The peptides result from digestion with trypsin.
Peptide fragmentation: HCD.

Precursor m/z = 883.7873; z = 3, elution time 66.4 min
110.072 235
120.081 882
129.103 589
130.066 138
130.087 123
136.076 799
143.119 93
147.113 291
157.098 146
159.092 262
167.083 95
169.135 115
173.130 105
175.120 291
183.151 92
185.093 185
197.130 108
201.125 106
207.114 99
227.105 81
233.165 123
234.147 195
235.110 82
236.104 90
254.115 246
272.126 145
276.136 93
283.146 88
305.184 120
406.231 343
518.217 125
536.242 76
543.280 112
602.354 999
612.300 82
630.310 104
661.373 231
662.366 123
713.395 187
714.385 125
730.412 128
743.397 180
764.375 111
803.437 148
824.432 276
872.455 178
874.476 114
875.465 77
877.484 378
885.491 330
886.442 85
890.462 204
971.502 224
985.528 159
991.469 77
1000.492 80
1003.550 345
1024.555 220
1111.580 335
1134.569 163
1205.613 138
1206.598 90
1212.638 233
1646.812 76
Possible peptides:
1. FLKEDGISIPSSYTSFFQPVTASK - 0.99
Elemental formula: C123H185N27O38
Error: +1.0 ppm
Intensity explained: 68%
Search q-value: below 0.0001
Order not shown by the fragments: F1-I7, P10-Y13, P19-V20
Assignments:
147.113,y1
234.147,y2
305.184,y3
406.231,y4
602.354,y6
730.412,y7
877.484,y8
1024.555,y9
1111.580,y10
1212.638,y11
1646.812,y15
803.437,b7
890.462,b8
1003.550,b9
129.103,y1-H2O
130.087,y1-NH3
713.395,y7-NH3
971.502,y18-H2O 2+
872.455,b8-H2O
985.528,b9-H2O
233.165,a2
157.098,int(PS-CO)
167.083,int(PS-H2O)
169.135,int(PV-CO)
173.130,int(IS-CO)
185.093,int(PS)
197.130,int(PV)
201.125,int(IS)
207.114,int(SF-CO)
235.110,int(SF)
254.115,int(PSS-H2O)
272.126,int(PSS)
276.136,int(FQ)
120.081,imm F
136.076,imm Y